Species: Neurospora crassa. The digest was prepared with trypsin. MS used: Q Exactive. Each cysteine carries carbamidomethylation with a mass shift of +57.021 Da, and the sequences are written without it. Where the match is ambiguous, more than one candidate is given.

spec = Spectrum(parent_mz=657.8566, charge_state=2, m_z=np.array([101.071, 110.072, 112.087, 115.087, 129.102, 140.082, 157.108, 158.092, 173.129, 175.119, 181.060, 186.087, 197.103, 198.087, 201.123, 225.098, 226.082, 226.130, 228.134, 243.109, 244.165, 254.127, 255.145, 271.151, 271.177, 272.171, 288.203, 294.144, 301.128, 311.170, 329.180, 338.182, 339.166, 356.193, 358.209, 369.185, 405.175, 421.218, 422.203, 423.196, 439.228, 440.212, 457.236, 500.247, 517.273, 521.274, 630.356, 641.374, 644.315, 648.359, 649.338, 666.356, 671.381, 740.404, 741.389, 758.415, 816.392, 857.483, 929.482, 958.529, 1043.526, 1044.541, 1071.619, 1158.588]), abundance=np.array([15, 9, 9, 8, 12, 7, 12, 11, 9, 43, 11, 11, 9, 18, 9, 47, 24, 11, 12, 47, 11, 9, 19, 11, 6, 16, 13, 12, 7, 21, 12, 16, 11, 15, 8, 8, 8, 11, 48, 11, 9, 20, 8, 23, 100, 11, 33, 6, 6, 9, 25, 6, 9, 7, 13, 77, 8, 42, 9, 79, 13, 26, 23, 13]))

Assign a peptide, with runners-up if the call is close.
RNPFETAINPR
Match probability: 0.90
Runners-up: none found

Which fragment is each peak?
112.087 immonium R-NH3; 157.108 y(1)-H2O+; 158.092 y(1)-NH3+; 175.119 y(1)+; 254.127 b(2)-NH3+; 255.145 y(2)-NH3+; 271.151 b(2)+; 272.171 y(2)+; 369.185 y(3)-NH3+; 644.315 b(5)+; 649.338 parent-NH3++; 671.381 y(6)+; 816.392 b(7)+; 929.482 b(8)+; 1043.526 b(9)+; 1044.541 y(9)+; 1158.588 y(10)+

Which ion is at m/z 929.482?
What appears at m/z 929.482 is b(8)+, namely the first 8 residues (RNPFETAI), charge 1+.